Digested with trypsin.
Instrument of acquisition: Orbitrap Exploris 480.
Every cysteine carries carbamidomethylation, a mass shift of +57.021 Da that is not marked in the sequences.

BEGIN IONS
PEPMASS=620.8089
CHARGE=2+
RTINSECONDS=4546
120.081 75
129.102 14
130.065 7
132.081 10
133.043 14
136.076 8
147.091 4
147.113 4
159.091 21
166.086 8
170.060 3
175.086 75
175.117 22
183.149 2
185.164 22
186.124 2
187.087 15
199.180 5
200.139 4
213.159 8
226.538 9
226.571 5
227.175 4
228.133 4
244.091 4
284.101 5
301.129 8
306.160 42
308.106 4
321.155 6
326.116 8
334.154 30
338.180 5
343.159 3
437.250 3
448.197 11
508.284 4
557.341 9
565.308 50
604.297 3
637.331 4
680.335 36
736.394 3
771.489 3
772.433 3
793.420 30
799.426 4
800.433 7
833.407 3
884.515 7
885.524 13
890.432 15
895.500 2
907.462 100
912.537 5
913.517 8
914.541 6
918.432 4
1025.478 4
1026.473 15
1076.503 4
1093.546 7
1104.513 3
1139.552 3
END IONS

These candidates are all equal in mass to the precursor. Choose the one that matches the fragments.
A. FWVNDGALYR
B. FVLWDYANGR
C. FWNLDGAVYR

FWNLDGAVYR, candidate C. Matched fragment ions of the b and y series: 5 for A, 2 for B and 11 for C.

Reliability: 99%
Fragment annotation: 120.081 imm(F); 136.076 imm(Y); 159.091 imm(W); 175.117 y1+; 200.139 int NL-CO; 228.133 int NL; 244.091 int DGA; 301.129 int WN; 306.160 a2+; 321.155 y2-NH3+; 334.154 b2+; 338.180 y2+; 343.159 int NLD; 437.250 y3+; 448.197 b3+; 508.284 y4+; 565.308 y5+; 680.335 y6+; 793.420 y7+; 890.432 y8-NH3+; 907.462 y8+; 1093.546 y9+